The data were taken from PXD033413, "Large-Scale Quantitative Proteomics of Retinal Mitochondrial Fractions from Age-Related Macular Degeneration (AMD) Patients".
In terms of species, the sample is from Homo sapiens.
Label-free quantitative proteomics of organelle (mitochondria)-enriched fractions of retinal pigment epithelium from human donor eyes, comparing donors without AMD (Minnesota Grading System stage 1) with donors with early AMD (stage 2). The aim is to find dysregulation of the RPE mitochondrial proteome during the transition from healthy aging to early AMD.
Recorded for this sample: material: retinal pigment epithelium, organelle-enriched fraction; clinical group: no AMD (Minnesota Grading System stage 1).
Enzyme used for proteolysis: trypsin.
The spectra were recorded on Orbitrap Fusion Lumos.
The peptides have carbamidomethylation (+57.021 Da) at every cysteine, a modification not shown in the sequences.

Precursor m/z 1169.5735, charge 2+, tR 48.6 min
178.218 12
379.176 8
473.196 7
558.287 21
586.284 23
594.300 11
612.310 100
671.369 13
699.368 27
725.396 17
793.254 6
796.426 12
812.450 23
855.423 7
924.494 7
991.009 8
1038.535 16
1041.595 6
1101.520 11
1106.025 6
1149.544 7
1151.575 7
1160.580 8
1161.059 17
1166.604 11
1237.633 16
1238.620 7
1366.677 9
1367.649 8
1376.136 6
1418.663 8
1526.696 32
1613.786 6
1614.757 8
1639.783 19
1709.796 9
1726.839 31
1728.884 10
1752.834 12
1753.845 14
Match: KDDGGIIICEAQNQALPSGHSK (almost certain)
Modifications: only the fixed ones | Calculated mass: 2337.1383 Da | Explained intensity: 80% | Protein's organism: Homo sapiens | Neutral mass: 2337.132 Da | Stretches of unproven order: K1-G5, P17-K22
Peaks accounted for: 379.176 is PSGH internal, 473.196 is b5, 558.287 is a6, 586.284 is b6, 594.300 is y6-18, 612.310 is y6, 671.369 is a7, 699.368 is b7, 725.396 is y7, 796.426 is y8, 812.450 is b8, 855.423 is b16-17^2, 924.494 is y9, 1038.535 is y10, 1101.520 is b10, 1149.544 is y11-17, 1160.580 is precursor-18^2, 1161.059 is precursor-17^2, 1166.604 is y11, 1237.633 is y12, 1366.677 is y13, 1526.696 is y14, 1613.786 is b15, 1639.783 is y15, 1709.796 is b16-17, 1726.839 is b16